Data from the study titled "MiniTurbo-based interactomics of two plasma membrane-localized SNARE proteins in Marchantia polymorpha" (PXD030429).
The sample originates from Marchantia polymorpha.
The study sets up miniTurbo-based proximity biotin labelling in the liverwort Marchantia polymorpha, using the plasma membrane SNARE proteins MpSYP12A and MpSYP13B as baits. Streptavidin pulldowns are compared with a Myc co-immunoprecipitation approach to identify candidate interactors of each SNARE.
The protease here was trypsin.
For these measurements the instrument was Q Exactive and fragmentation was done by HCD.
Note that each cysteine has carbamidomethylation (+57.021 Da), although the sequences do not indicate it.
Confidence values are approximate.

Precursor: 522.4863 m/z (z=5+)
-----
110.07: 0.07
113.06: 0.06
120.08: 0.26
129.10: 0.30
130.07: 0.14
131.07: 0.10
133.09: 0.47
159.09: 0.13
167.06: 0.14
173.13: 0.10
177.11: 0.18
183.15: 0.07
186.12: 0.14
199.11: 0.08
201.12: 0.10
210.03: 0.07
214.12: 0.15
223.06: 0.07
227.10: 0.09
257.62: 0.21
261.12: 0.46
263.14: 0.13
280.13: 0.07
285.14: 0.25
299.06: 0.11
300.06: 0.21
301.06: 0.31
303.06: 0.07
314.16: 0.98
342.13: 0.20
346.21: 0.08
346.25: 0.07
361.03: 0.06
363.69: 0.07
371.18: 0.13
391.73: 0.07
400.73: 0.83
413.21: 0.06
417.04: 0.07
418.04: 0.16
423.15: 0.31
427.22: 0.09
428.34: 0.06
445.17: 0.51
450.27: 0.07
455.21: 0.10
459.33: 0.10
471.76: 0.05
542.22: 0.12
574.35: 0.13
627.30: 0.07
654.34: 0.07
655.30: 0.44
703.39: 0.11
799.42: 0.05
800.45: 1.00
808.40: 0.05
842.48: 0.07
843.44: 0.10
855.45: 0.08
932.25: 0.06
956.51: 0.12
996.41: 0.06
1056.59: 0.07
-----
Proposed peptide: FHCPIVNVDKLWSLVPEDIKAK
Certainty: 0.90
Modifications: only the fixed ones; Chemical formula: C121H190N30O32S; Order not fixed by the main ion series: F1-H2, V6-L14, K20-K22
Fragment ions:
-----
110.07: 0.07 (imm H)
113.06: 0.06 (unassigned)
120.08: 0.26 (imm F)
129.10: 0.30 (y1-H2O+)
130.07: 0.14 (unassigned)
131.07: 0.10 (unassigned)
133.09: 0.47 (unassigned)
159.09: 0.13 (imm W)
167.06: 0.14 (unassigned)
173.13: 0.10 (unassigned)
177.11: 0.18 (unassigned)
183.15: 0.07 (unassigned)
186.12: 0.14 (unassigned)
199.11: 0.08 (unassigned)
201.12: 0.10 (y2-NH3+)
210.03: 0.07 (unassigned)
214.12: 0.15 (unassigned)
223.06: 0.07 (unassigned)
227.10: 0.09 (unassigned)
257.62: 0.21 (unassigned)
261.12: 0.46 (unassigned)
263.14: 0.13 (unassigned)
280.13: 0.07 (unassigned)
285.14: 0.25 (b2+)
299.06: 0.11 (unassigned)
300.06: 0.21 (unassigned)
301.06: 0.31 (unassigned)
303.06: 0.07 (unassigned)
314.16: 0.98 (unassigned)
342.13: 0.20 (int. PED)
346.21: 0.08 (unassigned)
346.25: 0.07 (y3+)
361.03: 0.06 (unassigned)
363.69: 0.07 (unassigned)
371.18: 0.13 (int. CPI)
391.73: 0.07 (y7-H2O++)
400.73: 0.83 (y7++)
413.21: 0.06 (unassigned)
417.04: 0.07 (unassigned)
418.04: 0.16 (unassigned)
423.15: 0.31 (unassigned)
427.22: 0.09 (unassigned)
428.34: 0.06 (unassigned)
445.17: 0.51 (b3+)
450.27: 0.07 (y8++)
455.21: 0.10 (int. PEDI)
459.33: 0.10 (y4+)
471.76: 0.05 (unassigned)
542.22: 0.12 (b4+)
574.35: 0.13 (y5+)
627.30: 0.07 (unassigned)
654.34: 0.07 (int. PEDIKA)
655.30: 0.44 (b5+)
703.39: 0.11 (y6+)
799.42: 0.05 (unassigned)
800.45: 1.00 (y7+)
808.40: 0.05 (unassigned)
842.48: 0.07 (unassigned)
843.44: 0.10 (unassigned)
855.45: 0.08 (b14++)
932.25: 0.06 (unassigned)
956.51: 0.12 (unassigned)
996.41: 0.06 (unassigned)
1056.59: 0.07 (unassigned)
-----